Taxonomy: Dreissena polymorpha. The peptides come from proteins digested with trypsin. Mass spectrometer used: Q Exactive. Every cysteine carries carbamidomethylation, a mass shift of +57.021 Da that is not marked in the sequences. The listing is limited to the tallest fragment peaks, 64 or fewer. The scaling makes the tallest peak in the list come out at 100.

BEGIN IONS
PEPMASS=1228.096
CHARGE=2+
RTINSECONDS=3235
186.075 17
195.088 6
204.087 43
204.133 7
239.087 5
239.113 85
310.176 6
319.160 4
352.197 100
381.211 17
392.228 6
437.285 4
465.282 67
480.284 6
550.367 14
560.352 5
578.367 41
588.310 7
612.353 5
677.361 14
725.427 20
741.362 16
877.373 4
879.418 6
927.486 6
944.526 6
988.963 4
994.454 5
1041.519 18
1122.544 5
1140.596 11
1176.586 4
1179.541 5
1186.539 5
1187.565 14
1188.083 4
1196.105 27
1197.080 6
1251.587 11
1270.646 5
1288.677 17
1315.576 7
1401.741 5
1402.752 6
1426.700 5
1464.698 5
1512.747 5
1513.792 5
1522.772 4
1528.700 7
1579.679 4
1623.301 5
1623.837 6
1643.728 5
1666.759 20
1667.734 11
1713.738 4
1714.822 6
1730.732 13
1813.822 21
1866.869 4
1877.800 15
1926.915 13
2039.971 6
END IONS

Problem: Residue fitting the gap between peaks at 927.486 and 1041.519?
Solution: The residue matching the gap of 114.033 is asparagine (N), residue mass 114.043.

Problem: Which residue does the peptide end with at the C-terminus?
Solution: It is lysine (K).

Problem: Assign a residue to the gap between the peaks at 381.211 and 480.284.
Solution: gap=99.073; residue=valine (V); residue mass=99.068

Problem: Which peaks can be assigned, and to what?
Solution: 352.197 b3 | 239.113 b2 | 465.282 b4 | 578.367 b5 | 1813.822 y16-CH4SO | 725.427 b6 | 1666.759 y15-CH4SO | 1041.519 b9 | 381.211 y3 | 741.362 y6 | 1877.800 y16 | 550.367 a5 | 677.361 y6-CH4SO | 1730.732 y15 | 1926.915 y17-CH4SO | 1140.596 b10 | 1251.587 y11-CH4SO | 1315.576 y11 | 1528.700 y13 | 1714.822 b15 | 927.486 b8 | 310.176 y2 | 879.418 y8-CH4SO | 480.284 y4 | 1122.544 y10-CH4SO | 1186.539 y10 | 1643.728 y14 | 1512.747 b13 | 1464.698 y13-CH4SO | 560.352 b5-H2O | 1713.738 y15-NH3 | 437.285 a4

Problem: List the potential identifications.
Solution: THILLFSDNVEKDSDNM[Oxidation]VAYK
Assignment confidence: very strong, 99%
Competing matches: none found